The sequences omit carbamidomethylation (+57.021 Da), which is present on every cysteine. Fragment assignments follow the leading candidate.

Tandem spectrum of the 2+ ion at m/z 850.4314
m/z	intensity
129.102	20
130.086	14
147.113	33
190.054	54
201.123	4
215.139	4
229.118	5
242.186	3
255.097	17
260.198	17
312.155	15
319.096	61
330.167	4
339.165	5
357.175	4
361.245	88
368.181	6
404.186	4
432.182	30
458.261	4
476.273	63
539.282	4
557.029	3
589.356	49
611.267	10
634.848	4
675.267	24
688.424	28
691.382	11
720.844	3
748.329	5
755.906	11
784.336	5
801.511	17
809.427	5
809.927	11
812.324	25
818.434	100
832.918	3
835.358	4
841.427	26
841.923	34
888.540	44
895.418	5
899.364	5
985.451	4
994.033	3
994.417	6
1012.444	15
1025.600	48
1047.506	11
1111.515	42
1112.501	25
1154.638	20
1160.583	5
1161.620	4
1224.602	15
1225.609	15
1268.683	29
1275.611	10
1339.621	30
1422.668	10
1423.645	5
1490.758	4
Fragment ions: 129.102 y(1)-H2O, 130.086 y(1)-NH3, 147.113 y(1), 190.054 b(1), 201.123 internal SL, 215.139 internal TL, 229.118 internal ID, 242.186 y(2)-H2O, 255.097 b(2)-CH4SO, 260.198 y(2), 312.155 internal IDT-H2O, 319.096 b(2), 330.167 internal IDT, 339.165 internal ELN-H2O, 357.175 internal ELN, 361.245 y(3), 368.181 b(3)-CH4SO, 404.186 a(3), 432.182 b(3), 458.261 y(4)-H2O, 476.273 y(4), 589.356 y(5), 611.267 b(5)-CH4SO, 634.848 y(11)++, 675.267 b(5), 688.424 y(6), 691.382 y(12)++, 720.844 b(12)++, 748.329 b(6)-CH4SO, 755.906 y(13)++, 784.336 a(6), 801.511 y(7), 812.324 b(6), 818.434 precursor-CH4SO++, 835.358 b(7)-CH4SO, 841.427 precursor-H2O++, 841.923 precursor-NH3++, 888.540 y(8), 899.364 b(7), 1012.444 b(8), 1025.600 y(9), 1047.506 b(9)-CH4SO, 1111.515 b(9), 1154.638 y(10), 1224.602 b(10), 1225.609 b(10) isotope, 1268.683 y(11), 1339.621 b(11), 1422.668 b(12)-H2O, 1423.645 b(12)-NH3
Hits:
1. [+42.0106]-M[+15.9949]ELNEHSLVIDTLK 99%
Mass error: -0.9 ppm
Matched intensity: 92%
Cleavages seen: 13 of 13
Measured neutral mass: 1698.848 Da

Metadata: Sample: Homo sapiens. Peptide fragmentation: HCD.